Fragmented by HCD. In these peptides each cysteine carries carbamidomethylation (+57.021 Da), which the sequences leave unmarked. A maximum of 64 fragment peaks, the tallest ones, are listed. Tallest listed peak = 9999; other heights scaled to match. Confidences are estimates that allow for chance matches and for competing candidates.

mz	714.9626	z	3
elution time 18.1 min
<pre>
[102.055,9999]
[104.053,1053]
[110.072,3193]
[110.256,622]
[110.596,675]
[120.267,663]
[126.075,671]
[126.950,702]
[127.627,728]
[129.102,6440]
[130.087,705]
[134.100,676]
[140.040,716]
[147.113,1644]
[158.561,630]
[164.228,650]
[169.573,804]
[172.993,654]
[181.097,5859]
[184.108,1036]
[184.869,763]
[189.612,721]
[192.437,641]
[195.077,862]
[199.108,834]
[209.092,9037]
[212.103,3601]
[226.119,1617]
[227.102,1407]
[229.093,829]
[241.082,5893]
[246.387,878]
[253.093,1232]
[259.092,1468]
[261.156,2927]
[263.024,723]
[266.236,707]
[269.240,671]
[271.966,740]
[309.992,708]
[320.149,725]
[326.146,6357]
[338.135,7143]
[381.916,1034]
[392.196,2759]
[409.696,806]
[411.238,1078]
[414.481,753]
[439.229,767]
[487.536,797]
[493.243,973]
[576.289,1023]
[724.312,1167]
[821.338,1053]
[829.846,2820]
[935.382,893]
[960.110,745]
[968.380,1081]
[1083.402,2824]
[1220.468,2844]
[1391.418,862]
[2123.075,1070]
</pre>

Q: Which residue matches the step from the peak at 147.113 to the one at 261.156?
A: The interval measures 114.043 and matches asparagine (N), residue mass 114.043.

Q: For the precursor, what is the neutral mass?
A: 2141.866 Da, obtained as 3 × (m/z − 1.00728).

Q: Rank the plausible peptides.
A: {"EPEEPNNIHDEDCATMNK": "confident, 99%"}

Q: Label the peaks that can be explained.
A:
102.055 a1
209.092 b2-H2O
338.135 b3-H2O
129.102 y1-H2O
326.146 int PNN
241.082 int EE-H2O
212.103 int PN
110.072 H immonium
261.156 y2
1220.468 y10
1083.402 y9
829.846 y14++
392.196 y3
147.113 y1
259.092 int EE
227.102 b2
253.093 int HD
724.312 y6
968.380 y8
104.053 M immonium
184.108 int PN-CO
576.289 int PNNIH
493.243 y4
199.108 a2
229.093 int NN
439.229 int PNNI
130.087 y1-NH3

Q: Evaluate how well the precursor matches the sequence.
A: A theoretical m/z of 714.9616 puts the error at +1.4 ppm.

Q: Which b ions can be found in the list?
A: b2.

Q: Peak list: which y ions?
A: y1, y2, y3, y4, y6, y8, y9, y10 and y14.

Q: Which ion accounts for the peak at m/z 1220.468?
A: m/z 1220.468, ion y10, the last 10 residues (HDEDCATMNK), charge 1+.